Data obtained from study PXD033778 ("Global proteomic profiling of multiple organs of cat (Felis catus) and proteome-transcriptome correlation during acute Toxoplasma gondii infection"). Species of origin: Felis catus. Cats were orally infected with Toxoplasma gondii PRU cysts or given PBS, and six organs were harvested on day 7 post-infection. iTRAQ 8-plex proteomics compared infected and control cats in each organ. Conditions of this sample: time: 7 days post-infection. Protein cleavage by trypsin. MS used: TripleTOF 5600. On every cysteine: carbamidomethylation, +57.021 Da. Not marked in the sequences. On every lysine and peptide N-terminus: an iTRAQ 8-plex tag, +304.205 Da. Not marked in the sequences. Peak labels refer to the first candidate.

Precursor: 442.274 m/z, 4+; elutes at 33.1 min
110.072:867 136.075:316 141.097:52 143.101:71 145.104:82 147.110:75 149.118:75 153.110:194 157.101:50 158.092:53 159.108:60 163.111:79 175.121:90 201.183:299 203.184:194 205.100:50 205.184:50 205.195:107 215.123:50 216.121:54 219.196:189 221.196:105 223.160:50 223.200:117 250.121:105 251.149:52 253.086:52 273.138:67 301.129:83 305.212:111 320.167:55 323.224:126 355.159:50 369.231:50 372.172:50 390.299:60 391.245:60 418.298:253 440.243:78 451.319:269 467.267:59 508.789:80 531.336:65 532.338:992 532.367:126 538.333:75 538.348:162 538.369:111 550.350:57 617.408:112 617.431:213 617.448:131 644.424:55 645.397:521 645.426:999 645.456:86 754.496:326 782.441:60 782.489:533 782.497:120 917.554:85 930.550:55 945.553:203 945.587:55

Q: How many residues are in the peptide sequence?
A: 10 residues.

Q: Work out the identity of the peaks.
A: 451.319 [y1 +K]; 538.348 [y2 +S]; 418.298 [b1 +L]; 532.338 [b2 +N]; 645.426 [b3 +L]; 782.489 [b4 +H]; 945.553 [b5 +Y]; 508.789 [b6(2+) +A]; 390.299 [a1]; 617.431 [a3]; 917.554 [a5]; 251.149 [internal LH]; 301.129 [internal HY]; 110.072 [imm H]; 136.075 [imm Y]; 305.212 [tag ion]

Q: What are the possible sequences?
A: LNLHYAIVSK
Est. probability: 99%

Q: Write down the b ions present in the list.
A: b1, b2, b3, b4, b5 and b6.

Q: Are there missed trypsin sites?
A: None were missed.

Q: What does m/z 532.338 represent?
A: Ion: b2. m/z: 532.338. Corresponds to the first 2 residues (LN), charge 1+.